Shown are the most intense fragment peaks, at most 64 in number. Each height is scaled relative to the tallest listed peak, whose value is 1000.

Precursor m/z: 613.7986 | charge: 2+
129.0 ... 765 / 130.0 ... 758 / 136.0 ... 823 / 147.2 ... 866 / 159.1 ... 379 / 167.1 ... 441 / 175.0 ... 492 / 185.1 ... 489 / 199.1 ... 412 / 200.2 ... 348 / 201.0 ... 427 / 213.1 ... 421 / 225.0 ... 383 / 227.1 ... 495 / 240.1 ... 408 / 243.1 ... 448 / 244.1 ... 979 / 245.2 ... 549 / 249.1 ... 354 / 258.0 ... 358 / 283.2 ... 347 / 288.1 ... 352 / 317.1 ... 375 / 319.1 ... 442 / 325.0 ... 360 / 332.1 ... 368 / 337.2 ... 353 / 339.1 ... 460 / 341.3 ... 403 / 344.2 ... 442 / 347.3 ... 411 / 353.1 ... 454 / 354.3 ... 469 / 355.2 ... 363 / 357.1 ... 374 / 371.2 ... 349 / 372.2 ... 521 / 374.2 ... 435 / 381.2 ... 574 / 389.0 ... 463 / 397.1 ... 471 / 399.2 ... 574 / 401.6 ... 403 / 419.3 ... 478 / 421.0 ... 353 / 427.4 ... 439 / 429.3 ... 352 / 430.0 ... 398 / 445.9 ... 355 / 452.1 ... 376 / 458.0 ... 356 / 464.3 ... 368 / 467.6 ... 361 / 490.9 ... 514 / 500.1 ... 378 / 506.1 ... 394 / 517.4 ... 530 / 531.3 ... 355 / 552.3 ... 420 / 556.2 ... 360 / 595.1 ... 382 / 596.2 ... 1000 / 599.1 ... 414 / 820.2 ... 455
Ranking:
1. EPFS[Phospho]WKKPK, 0.80
2. EIRLS[Phospho]ENASK, 0.05
The fragments do not clearly separate these candidates.
Neutral mass: 1225.583 Da
Fragment ions, taking the likeliest candidate:
129.0 ... 765 "unassigned" / 130.0 ... 758 "unassigned" / 136.0 ... 823 "unassigned" / 147.2 ... 866 "y1" / 159.1 ... 379 "imm W" / 167.1 ... 441 "unassigned" / 175.0 ... 492 "unassigned" / 185.1 ... 489 "unassigned" / 199.1 ... 412 "a2" / 200.2 ... 348 "unassigned" / 201.0 ... 427 "unassigned" / 213.1 ... 421 "unassigned" / 225.0 ... 383 "unassigned" / 227.1 ... 495 "b2" / 240.1 ... 408 "unassigned" / 243.1 ... 448 "unassigned" / 244.1 ... 979 "y2" / 245.2 ... 549 "unassigned" / 249.1 ... 354 "unassigned" / 258.0 ... 358 "unassigned" / 283.2 ... 347 "unassigned" / 288.1 ... 352 "unassigned" / 317.1 ... 375 "unassigned" / 319.1 ... 442 "unassigned" / 325.0 ... 360 "unassigned" / 332.1 ... 368 "unassigned" / 337.2 ... 353 "unassigned" / 339.1 ... 460 "unassigned" / 341.3 ... 403 "unassigned" / 344.2 ... 442 "unassigned" / 347.3 ... 411 "unassigned" / 353.1 ... 454 "unassigned" / 354.3 ... 469 "unassigned" / 355.2 ... 363 "unassigned" / 357.1 ... 374 "unassigned" / 371.2 ... 349 "unassigned" / 372.2 ... 521 "y3" / 374.2 ... 435 "b3" / 381.2 ... 574 "unassigned" / 389.0 ... 463 "unassigned" / 397.1 ... 471 "unassigned" / 399.2 ... 574 "unassigned" / 401.6 ... 403 "unassigned" / 419.3 ... 478 "unassigned" / 421.0 ... 353 "unassigned" / 427.4 ... 439 "unassigned" / 429.3 ... 352 "unassigned" / 430.0 ... 398 "unassigned" / 445.9 ... 355 "unassigned" / 452.1 ... 376 "unassigned" / 458.0 ... 356 "unassigned" / 464.3 ... 368 "unassigned" / 467.6 ... 361 "unassigned" / 490.9 ... 514 "unassigned" / 500.1 ... 378 "unassigned" / 506.1 ... 394 "unassigned" / 517.4 ... 530 "unassigned" / 531.3 ... 355 "unassigned" / 552.3 ... 420 "unassigned" / 556.2 ... 360 "unassigned" / 595.1 ... 382 "unassigned" / 596.2 ... 1000 "unassigned" / 599.1 ... 414 "unassigned" / 820.2 ... 455 "unassigned"

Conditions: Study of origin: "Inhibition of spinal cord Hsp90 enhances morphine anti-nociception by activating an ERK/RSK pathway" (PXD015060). The sample material stems from Mus musculus. Recorded for this sample: material: spinal cord lysate; extract: SDS-PAGE gel slice, in-gel trypsin digest. MS used: Orbitrap Fusion Lumos. Low-resolution MS/MS; allow 0.5 m/z on fragment masses.